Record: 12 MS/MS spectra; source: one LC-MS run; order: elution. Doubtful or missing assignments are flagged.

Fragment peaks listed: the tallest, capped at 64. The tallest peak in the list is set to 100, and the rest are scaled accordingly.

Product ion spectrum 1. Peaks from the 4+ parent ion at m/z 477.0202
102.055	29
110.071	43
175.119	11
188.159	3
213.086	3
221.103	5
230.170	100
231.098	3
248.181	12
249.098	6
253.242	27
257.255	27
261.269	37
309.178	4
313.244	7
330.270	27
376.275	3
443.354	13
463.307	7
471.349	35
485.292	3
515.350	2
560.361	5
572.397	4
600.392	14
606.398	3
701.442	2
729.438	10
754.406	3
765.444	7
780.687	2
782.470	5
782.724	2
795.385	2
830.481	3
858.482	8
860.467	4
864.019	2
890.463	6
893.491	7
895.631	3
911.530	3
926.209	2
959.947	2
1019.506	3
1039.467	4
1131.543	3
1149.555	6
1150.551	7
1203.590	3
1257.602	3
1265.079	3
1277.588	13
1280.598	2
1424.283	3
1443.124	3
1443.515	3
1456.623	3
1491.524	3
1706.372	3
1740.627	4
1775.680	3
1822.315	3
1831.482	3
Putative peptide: K(+229.16)LEEEHQSYK(+229.16)R (confidence 85%)
Chemical formula: C78[13C]8H139N21[15N]2O25; Calculated monoisotopic mass: 1904.0522 Da; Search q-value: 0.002; Organism: Mytilus galloprovincialis
Fragment ions:
- imm. E, 102.055
- imm. H, 110.071
- y1, 175.119
- intact tag, 230.170
- a1, 330.270
- a2, 443.354
- b2, 471.349
- y2-NH3, 515.350
- a3, 572.397
- b3, 600.392
- a4, 701.442
- b4, 729.438
- y4-NH3, 765.444
- y4, 782.470
- a5, 830.481
- b5, 858.482

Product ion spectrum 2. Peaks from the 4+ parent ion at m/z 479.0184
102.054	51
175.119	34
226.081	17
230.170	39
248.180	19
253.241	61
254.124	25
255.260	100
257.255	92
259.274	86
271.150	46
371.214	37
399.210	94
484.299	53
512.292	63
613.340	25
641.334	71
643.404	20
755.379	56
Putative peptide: NRQLENENAALQK(+229.16)R (confidence 90%)
Chemical formula: C76[13C]4H138N27[15N]O26; Calculated monoisotopic mass: 1912.0442 Da; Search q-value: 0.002
Fragment ions:
- imm. E, 102.054
- y1, 175.119
- intact tag, 230.170
- b2-NH3, 254.124
- b2, 271.150
- a3, 371.214
- b3, 399.210
- a4, 484.299
- b4, 512.292
- a5, 613.340
- b5, 641.334
- y3-NH3, 643.404
- b6, 755.379

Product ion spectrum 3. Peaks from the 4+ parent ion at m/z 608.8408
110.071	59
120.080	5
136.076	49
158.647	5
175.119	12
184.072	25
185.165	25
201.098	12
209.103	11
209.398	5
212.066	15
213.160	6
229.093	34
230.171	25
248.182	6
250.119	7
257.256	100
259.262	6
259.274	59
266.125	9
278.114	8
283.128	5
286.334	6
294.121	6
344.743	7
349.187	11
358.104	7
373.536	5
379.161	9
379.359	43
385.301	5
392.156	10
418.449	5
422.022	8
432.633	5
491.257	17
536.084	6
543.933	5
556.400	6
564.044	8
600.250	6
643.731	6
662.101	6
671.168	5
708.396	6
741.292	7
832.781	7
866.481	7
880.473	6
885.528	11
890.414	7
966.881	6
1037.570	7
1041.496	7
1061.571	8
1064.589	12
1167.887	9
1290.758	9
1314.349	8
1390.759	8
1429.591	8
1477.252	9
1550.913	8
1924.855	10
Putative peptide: NNYAHQGK(+229.16)LLSK(+229.16)ESQTR (confidence 90%)
Chemical formula: C99[13C]8H176N30[15N]2O32; Calculated monoisotopic mass: 2431.3337 Da; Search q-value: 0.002
Fragment ions:
- imm. H, 110.071
- imm. Y, 136.076
- y1, 175.119
- a2, 201.098
- b2-NH3, 212.066
- b2, 229.093
- intact tag, 230.171
- b3, 392.156
- y4, 491.257
- b5, 600.250
- y7, 1064.589
- y9, 1290.758

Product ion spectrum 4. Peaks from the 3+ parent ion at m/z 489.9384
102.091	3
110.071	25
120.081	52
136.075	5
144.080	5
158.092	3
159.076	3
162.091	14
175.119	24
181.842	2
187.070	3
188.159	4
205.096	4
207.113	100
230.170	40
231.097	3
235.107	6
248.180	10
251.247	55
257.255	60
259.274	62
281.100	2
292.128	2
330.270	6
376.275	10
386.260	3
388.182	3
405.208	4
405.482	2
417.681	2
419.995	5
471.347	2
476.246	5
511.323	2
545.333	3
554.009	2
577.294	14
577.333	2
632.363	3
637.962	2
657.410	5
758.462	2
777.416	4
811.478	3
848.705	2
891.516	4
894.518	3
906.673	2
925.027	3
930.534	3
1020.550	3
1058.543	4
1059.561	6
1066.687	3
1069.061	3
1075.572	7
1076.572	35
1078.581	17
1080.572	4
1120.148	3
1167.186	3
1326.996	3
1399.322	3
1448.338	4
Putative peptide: SFGELK(+229.16)TATER (confidence 85%)
Chemical formula: C61[13C]4H107N16[15N]O21; Calculated monoisotopic mass: 1466.7932 Da; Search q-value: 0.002; Organism: Mytilus galloprovincialis
Fragment ions:
- imm. F, 120.081
- y1-NH3, 158.092
- y1, 175.119
- a2, 207.113
- intact tag, 230.170
- b2, 235.107
- b3, 292.128
- y3-NH3, 388.182
- y3, 405.208
- y4, 476.246
- y5, 577.294
- internal GELK(+229.16), 657.410
- b6, 891.516

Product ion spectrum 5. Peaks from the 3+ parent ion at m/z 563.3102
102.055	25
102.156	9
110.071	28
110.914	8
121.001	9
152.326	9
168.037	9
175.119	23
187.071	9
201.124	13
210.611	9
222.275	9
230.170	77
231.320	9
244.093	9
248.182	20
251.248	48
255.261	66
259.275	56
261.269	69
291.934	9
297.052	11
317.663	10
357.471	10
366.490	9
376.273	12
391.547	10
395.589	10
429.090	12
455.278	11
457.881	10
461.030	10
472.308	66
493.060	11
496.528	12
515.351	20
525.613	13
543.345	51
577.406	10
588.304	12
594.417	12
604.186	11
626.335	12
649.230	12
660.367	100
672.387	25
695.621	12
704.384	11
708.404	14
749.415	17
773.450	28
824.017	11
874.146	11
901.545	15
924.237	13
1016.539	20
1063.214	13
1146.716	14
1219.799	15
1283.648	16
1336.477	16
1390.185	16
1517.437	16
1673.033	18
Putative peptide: K(+229.16)NAENELGEVTVR (confidence 85%)
Chemical formula: C68[13C]4H123N20[15N]O25; Calculated monoisotopic mass: 1686.9104 Da; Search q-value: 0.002
Fragment ions:
- imm. E, 102.055
- y1, 175.119
- intact tag, 230.170
- b2-NH3, 455.278
- b2, 472.308
- a3, 515.351
- b3, 543.345
- y6, 660.367
- b4, 672.387
- y7, 773.450
- y9, 1016.539

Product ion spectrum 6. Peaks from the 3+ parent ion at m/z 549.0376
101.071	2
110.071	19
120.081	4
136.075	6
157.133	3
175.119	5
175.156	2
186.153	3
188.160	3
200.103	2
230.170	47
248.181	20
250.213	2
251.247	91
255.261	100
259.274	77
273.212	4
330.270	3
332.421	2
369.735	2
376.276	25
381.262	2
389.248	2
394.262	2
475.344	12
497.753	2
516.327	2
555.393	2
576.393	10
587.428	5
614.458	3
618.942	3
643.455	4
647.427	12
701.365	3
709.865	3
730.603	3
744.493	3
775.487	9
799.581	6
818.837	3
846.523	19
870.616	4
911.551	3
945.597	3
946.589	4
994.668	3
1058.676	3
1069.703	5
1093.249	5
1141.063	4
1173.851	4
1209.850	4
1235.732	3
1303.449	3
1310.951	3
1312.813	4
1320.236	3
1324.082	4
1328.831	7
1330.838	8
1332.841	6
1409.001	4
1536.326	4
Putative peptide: (+229.16)-K(+229.16)LVAQATVK(+229.16) (confidence 75%)
Fragment ions:
- imm. Q, 101.071
- intact tag, 230.170
- y1, 376.276
- y2, 475.344
- y3, 576.393
- b1, 587.428
- y4, 647.427
- y5, 775.487
- b3, 799.581
- y6, 846.523
- b4, 870.616
- y7, 945.597
- y8, 1058.676
- b6, 1069.703

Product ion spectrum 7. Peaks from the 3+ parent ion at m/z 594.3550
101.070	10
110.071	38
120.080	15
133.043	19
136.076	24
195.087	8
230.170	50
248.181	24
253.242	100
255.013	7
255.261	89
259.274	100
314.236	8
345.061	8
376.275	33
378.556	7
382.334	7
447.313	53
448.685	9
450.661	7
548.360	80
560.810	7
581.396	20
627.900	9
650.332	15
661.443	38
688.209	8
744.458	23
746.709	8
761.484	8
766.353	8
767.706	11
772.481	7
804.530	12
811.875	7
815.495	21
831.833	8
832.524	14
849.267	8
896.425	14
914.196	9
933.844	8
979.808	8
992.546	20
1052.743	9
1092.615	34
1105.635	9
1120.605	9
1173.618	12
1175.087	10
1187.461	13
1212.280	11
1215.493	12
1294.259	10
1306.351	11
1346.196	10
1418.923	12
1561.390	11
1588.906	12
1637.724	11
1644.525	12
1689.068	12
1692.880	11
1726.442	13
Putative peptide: (+229.16)-RVLYAC(+57.02)QLTAK(+229.16) (confidence 99%)
Chemical formula: C74[13C]8H139N19[15N]2O20S; Calculated monoisotopic mass: 1780.0435 Da; Organism: Mytilus galloprovincialis
Fragment ions:
- imm. Q, 101.070
- imm. C(cam), 133.043
- imm. Y, 136.076
- intact tag, 230.170
- y1, 376.275
- y2, 447.313
- y3, 548.360
- b7^2, 560.810
- b3-NH3, 581.396
- y4, 661.443
- b4-NH3, 744.458
- b4, 761.484
- y5-NH3, 772.481
- a5, 804.530
- b5-NH3, 815.495
- b5, 832.524
- b6, 992.546
- a7, 1092.615
- b7, 1120.605

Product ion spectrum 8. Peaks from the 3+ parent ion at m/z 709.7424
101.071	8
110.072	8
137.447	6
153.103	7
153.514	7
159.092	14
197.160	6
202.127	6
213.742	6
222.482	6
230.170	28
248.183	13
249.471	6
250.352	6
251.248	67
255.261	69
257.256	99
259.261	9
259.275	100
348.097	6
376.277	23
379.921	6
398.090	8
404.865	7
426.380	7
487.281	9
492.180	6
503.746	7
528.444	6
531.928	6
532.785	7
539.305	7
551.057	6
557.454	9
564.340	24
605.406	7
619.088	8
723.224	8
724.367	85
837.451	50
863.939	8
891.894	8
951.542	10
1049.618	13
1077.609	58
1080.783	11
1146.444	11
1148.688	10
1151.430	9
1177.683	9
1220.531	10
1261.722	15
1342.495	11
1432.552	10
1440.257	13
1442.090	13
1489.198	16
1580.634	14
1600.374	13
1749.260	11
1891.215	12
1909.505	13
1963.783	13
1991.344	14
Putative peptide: (+229.16)-K(+229.16)MASSNVLIC(+57.02)GMK(+229.16) at M+1 (confidence 70%)
Fragment ions:
- intact tag, 230.170
- y1, 376.277
- b6^2, 539.305
- y3, 564.340
- y4, 724.367
- y5, 837.451
- y7, 1049.618
- b6, 1077.609

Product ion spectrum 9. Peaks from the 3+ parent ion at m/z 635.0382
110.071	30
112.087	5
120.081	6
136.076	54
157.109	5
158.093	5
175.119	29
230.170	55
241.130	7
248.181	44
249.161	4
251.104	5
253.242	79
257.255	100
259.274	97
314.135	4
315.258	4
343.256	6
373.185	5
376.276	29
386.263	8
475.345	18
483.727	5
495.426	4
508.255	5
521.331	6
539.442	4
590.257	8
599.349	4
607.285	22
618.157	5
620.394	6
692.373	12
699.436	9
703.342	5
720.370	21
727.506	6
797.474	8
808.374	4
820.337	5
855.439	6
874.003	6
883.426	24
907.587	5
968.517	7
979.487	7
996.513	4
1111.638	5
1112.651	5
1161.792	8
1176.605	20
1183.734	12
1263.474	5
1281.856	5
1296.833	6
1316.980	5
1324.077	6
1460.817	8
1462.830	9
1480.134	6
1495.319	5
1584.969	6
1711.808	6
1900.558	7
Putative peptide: RESYAIYIYK(+229.16)VLR (confidence 99%)
Chemical formula: C87[13C]4H144N21[15N]O22; Calculated monoisotopic mass: 1902.0930 Da; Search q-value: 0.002; Organism: Mytilus galloprovincialis
Fragment ions:
- imm. R-NH3, 112.087
- imm. Y, 136.076
- y1-H2O, 157.109
- y1-NH3, 158.093
- y1, 175.119
- intact tag, 230.170
- b3, 373.185
- b5-NH3, 590.257
- b5, 607.285
- internal YK(+229.16)V, 620.394
- a6, 692.373
- b6-NH3, 703.342
- b6, 720.370
- y4-NH3, 727.506
- internal YIYK(+229.16), 797.474
- a7, 855.439
- y12^2, 874.003
- b7, 883.426
- y5, 907.587
- a8, 968.517
- b8-NH3, 979.487
- b8, 996.513
- y7, 1183.734
- y8, 1296.833

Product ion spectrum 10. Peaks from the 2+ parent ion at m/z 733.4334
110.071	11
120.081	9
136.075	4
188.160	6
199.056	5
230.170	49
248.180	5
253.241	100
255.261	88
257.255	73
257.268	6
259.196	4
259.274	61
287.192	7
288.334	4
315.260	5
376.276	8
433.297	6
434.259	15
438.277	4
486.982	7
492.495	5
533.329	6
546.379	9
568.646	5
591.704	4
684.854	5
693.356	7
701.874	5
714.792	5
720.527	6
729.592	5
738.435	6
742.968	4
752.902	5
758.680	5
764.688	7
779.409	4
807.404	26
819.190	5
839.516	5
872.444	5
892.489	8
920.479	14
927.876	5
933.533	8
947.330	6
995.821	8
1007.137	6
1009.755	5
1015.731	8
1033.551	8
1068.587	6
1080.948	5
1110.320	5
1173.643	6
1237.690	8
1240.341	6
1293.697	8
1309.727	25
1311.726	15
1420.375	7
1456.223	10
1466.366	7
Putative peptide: (+229.16)-GFVC(+57.02)NLLGK(+229.16) (confidence 75%)
Fragment ions:
- imm. F, 120.081
- intact tag, 230.170
- a1, 259.196
- b1, 287.192
- y1, 376.276
- y2, 433.297
- b2, 434.259
- b3, 533.329
- y3, 546.379
- b4, 693.356
- a5, 779.409
- b5, 807.404
- a6, 892.489
- b6, 920.479
- y6, 933.533
- b7, 1033.551

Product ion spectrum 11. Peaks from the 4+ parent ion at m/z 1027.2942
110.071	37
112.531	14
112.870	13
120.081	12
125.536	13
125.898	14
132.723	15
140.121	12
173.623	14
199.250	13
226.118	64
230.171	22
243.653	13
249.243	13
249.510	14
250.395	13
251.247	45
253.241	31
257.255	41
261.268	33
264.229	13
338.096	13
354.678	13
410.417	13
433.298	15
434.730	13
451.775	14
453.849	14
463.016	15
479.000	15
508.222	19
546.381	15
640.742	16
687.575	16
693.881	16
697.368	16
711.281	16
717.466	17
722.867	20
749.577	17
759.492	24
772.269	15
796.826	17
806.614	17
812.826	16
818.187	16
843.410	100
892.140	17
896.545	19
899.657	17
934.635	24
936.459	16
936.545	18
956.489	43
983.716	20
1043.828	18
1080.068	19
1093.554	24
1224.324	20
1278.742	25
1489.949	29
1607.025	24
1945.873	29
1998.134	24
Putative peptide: (+229.16)-STFYDIHQC(+57.02)LDLSVVPQFPQIYTDLHNVIGK(+229.16) (confidence 60%)
Fragment ions:
- imm. H, 110.071
- imm. F, 120.081
- intact tag, 230.171
- y2, 433.298
- y3, 546.381
- y5, 759.492
- b5, 843.410
- y6, 896.545
- b6, 956.489
- b7, 1093.554

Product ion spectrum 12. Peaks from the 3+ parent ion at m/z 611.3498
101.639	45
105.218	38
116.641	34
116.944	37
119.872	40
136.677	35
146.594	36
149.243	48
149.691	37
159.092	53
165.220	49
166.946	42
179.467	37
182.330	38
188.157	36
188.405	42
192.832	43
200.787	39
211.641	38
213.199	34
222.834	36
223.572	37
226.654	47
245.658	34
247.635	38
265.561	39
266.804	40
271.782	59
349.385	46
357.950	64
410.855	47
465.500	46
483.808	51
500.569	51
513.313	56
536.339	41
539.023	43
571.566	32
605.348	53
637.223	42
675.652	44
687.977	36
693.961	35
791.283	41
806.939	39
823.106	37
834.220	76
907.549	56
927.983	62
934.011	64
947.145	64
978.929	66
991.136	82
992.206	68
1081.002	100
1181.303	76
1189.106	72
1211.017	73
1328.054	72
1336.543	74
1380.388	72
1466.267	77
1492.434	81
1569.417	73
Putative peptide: (+229.16)-FLDWVLSVEPQLR at M+1 (confidence 30%)
Fragment ions:
- imm. W, 159.092
- y4, 513.313
- b3, 605.348

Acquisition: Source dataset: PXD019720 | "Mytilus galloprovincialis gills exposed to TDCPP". The material is from Mytilus galloprovincialis. Experimental condition: run type: fraction series; material: gills; mixed conditions: control, solvent control (acetone) and TDCPP 10 µg/L at 7 and 28 days; extract: high pH reversed-phase peptide fraction; fraction: fraction 8. Digestion: trypsin. Which instrument? LTQ Orbitrap Elite.